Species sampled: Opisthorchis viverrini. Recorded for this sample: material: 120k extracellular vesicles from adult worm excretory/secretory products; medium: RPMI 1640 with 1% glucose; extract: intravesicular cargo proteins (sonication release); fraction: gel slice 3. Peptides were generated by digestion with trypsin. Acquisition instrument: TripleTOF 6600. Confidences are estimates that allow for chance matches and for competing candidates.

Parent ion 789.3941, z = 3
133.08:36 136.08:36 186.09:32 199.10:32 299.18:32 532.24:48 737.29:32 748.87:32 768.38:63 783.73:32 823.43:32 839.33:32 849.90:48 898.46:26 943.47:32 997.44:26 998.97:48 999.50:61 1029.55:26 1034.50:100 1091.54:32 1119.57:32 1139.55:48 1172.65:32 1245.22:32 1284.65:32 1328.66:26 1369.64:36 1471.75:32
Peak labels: b2+ 186.09; b3+ 299.18; y7+ 768.38; precursor-NH3+++ 783.73; b18-H2O++ 898.46; y18++ 998.97; y19++ 1034.50; y10+ 1139.55; y12+ 1369.64
Call: GQLAGELAEKTEELEGSAQMFK (high)
PTMs: none
Matched intensity: 38%
Bonds covered: 6 of 21
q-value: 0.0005
Order not shown by the fragments: G1-Q2, G5-K10, T11-E12, E13-E15, G16-K22